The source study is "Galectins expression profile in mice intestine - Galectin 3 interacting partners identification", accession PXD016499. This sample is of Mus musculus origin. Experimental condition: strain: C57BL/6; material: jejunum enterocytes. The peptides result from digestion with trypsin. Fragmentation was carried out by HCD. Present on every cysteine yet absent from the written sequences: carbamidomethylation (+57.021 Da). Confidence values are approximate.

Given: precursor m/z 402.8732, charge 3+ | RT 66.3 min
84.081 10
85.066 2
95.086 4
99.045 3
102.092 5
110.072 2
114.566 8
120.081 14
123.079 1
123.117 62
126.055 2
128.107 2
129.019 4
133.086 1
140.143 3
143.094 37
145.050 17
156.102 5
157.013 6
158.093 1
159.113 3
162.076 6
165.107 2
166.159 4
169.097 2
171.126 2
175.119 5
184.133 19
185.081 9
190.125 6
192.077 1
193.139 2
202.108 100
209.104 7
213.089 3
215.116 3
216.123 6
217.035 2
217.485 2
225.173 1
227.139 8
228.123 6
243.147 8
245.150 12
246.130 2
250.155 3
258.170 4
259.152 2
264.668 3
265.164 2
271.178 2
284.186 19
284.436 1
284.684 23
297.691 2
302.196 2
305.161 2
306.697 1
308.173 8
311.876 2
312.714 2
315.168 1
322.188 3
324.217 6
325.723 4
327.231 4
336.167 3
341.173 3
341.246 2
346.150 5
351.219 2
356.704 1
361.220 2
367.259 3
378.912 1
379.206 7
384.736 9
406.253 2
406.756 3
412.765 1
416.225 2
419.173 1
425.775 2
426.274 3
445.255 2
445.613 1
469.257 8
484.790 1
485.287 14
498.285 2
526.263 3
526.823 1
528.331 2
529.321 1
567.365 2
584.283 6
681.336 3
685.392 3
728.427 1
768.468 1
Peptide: AHVAFPDFFR
Assignment confidence: 0.90
Close rivals: nothing close
Mods: none; Molecular formula: C59H79N15O13; Theoretical neutral mass: 1205.5982 Da; Precursor mass error: -0.3 ppm; Explained intensity: 11%; From protein: Sucrase-isomaltase, intestinal (Sis, F8VQM5); Species: Mus musculus; Order taken from the database: A1-H2
Marked peaks: 110.072: imm. H; 120.081: imm. F; 158.093: y1-17; 175.119: y1; 209.104: b2; 305.161: y2-17; 308.173: b3; 322.188: y2; 341.173: y5^2; 379.206: b4; 469.257: y3; 584.283: y4; 681.336: y5